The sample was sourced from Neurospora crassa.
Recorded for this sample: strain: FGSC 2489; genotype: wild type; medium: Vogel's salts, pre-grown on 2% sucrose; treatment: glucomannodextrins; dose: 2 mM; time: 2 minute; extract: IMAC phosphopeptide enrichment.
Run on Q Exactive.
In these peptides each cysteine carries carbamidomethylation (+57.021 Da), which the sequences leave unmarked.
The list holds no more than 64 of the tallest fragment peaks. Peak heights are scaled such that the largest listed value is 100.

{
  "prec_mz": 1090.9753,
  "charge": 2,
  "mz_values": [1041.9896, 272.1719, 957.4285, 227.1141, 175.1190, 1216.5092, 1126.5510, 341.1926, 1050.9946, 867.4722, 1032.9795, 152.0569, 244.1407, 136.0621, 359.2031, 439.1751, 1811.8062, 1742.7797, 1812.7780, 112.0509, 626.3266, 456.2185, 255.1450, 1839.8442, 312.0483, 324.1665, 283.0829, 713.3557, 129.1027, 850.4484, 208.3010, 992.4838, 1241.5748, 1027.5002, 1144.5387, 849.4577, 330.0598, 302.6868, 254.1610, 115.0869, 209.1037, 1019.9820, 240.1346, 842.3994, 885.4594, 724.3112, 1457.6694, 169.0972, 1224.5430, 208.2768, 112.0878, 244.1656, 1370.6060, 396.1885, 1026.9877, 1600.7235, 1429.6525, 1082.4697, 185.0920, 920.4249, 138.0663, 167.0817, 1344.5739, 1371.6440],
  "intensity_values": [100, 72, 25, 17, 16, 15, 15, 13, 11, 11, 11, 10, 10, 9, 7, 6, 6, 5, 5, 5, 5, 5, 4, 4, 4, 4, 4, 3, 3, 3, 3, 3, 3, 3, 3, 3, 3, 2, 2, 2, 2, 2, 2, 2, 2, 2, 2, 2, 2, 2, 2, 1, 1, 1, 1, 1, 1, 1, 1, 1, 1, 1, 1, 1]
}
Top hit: SRPAATEEDGSDQIGLDS[+79.9663]PR
Assignment confidence: 0.99
Could also be: nothing close
Calculated mass: 2179.9383 Da
Measured neutral mass: 2179.936 Da
Order taken from the database: S1-R2, A4-E7, G10-D12, G15-D17
Ion assignments:
mz,ion
175.1190,y1
272.1719,y2
439.1751,y3
724.3112,y6
1224.5430,y11
244.1407,b2
341.1926,b3
713.3557,b7
842.3994,b8
957.4285,b9
1216.5092,b12
1344.5739,b13
1457.6694,b14
1742.7797,b17
254.1610,y2-H2O
255.1450,y2-NH3
456.2185,y4-H3PO4
626.3266,y6-H3PO4
867.4722,y8-H3PO4
1126.5510,y11-H3PO4
1241.5748,y12-H3PO4
1370.6060,y13-H3PO4
1600.7235,y15-H3PO4
1839.8442,y18-H3PO4
920.4249,y18-H3PO4^2
227.1141,b2-NH3
324.1665,b3-NH3
1811.8062,b18-H3PO4
1429.6525,a14
1041.9896,precursor-H3PO4^2
1082.4697,precursor-NH3^2
169.0972,int PA
240.1346,int PAA
112.0878,R-NH3 immonium